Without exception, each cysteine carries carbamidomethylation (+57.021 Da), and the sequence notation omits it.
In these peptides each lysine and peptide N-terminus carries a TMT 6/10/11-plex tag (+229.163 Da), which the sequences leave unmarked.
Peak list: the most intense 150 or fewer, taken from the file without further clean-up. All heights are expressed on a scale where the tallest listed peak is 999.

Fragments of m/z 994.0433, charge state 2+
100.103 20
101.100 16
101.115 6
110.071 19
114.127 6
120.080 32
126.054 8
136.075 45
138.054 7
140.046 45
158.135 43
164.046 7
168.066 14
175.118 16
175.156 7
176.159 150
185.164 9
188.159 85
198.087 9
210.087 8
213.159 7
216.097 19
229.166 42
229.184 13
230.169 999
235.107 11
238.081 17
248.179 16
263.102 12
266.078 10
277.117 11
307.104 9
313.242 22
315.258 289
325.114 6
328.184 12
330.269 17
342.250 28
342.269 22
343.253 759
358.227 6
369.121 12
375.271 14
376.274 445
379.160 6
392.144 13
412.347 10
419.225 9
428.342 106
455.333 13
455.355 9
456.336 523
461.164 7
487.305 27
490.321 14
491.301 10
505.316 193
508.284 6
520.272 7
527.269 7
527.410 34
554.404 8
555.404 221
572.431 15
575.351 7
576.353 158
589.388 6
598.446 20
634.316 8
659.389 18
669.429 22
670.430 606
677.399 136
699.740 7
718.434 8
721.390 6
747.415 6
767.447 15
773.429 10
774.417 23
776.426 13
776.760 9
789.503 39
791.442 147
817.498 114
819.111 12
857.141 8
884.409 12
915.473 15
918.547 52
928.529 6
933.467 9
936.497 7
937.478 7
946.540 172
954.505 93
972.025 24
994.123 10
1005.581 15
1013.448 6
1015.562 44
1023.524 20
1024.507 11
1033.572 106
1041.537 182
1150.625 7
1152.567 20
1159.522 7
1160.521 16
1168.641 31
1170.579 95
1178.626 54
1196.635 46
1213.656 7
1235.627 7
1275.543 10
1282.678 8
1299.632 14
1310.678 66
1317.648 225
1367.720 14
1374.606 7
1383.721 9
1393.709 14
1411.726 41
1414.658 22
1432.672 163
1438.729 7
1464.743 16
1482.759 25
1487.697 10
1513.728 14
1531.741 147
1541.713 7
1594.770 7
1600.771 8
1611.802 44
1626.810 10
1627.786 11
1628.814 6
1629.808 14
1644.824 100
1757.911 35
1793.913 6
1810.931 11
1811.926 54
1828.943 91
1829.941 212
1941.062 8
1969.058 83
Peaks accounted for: 120.080: imm. F, 136.075: imm. Y, 185.164: IV-CO internal, 198.087: NT-H2O internal, 213.159: IV internal, 216.097: NT internal, 230.169: tag ion, 235.107: DF-CO internal, 263.102: DF internal, 277.117: FE internal, 315.258: a1, 328.184: IVD internal, 343.253: b1, 376.274: y1, 379.160: YNT internal, 392.144: DFE internal, 428.342: a2, 456.336: b2, 487.305: y2-H2O, 505.316: y2, 527.410: a3, 555.404: b3, 576.353: y3, 659.389: y4-H2O, 670.430: b4, 677.399: y4, 773.429: y5-H2O, 774.417: y5-NH3, 789.503: a5, 791.442: y5, 817.498: b5, 918.547: a6, 928.529: b6-H2O, 936.497: y6-H2O, 937.478: y6-NH3, 946.540: b6, 954.505: y6, 1005.581: a7, 1015.562: b7-H2O, 1023.524: y7-H2O, 1024.507: y7-NH3, 1033.572: b7, 1041.537: y7, 1152.567: y8-H2O, 1168.641: a8, 1170.579: y8, 1178.626: b8-H2O, 1196.635: b8, 1282.678: a9, 1299.632: y9-H2O, 1310.678: b9, 1317.648: y9, 1383.721: a10, 1393.709: b10-H2O, 1411.726: b10, 1414.658: y10-H2O, 1432.672: y10, 1464.743: b11-H2O, 1482.759: b11, 1513.728: y11-H2O, 1531.741: y11, 1594.770: b12-NH3, 1611.802: b12, 1626.810: y12-H2O, 1627.786: y12-NH3, 1644.824: y12
Candidate sequences:
* LIVDFESYNTAEK (confidence 0.99)
Modifications: only the fixed ones; Monoisotopic mass: 1986.0716 Da; Precursor mass error: +0.2 ppm; Share of listed intensity explained: 81%; Backbone bonds with an ion: 12 of 12; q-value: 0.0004; Protein match: VWFA domain-containing protein (NEMVEDRAFT_v1g94320, A7RUS4); Protein positions: 66-78; Protein's organism: Nematostella vectensis; Observed mass: 1986.072 Da

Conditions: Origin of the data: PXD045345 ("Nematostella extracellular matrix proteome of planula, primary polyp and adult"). Sampled organism(s): Nematostella vectensis. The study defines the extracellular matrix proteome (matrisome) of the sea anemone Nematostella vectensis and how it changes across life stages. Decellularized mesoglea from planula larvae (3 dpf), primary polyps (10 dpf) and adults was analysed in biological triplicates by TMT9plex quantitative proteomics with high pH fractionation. Experimental condition: material: decellularized mesoglea (extracellular matrix). For digestion, trypsin was used. Run on Q Exactive.